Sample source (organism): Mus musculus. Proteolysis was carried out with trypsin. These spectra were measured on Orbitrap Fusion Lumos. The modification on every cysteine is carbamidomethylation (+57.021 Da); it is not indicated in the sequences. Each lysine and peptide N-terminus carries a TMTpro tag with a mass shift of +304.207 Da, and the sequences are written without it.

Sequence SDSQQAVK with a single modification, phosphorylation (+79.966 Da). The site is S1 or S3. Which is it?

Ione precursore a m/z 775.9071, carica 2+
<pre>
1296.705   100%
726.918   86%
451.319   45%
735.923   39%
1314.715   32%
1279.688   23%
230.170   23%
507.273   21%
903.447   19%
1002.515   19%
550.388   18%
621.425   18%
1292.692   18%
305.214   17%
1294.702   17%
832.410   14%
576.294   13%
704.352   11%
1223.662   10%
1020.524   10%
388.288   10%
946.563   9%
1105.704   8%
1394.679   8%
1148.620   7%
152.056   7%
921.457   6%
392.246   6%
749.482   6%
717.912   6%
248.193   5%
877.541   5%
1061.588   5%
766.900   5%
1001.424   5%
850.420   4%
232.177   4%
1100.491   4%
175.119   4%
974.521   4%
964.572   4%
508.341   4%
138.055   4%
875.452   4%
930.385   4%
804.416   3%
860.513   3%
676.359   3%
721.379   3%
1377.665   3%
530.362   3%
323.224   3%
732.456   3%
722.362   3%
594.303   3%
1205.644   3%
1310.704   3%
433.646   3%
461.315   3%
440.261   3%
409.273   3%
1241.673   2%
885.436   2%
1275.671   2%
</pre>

Localized to S3: SDS(+79.97)QQAVK. Ion evidence (b1 at 392.246 and b2 at 507.273) fits S3, not S1.

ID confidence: firm, 99%
Interpreted peaks: intact tag (305.214) | b1 (392.246) | y1 (451.319) | b2 (507.273) | y2 (550.388) | b3-H3PO4 (576.294) | y3 (621.425) | b4-H3PO4 (704.352) | parent-H3PO4^2+ (726.918) | y4-NH3 (732.456) | y4 (749.482) | parent-H2O^2+ (766.900) | b5-H3PO4 (832.410) | y5-NH3 (860.513) | y5 (877.541) | b6-H3PO4 (903.447) | b5 (930.385) | y6-H3PO4 (946.563) | b6 (1001.424) | b7-H3PO4 (1002.515) | y7-H3PO4 (1061.588) | b7 (1100.491)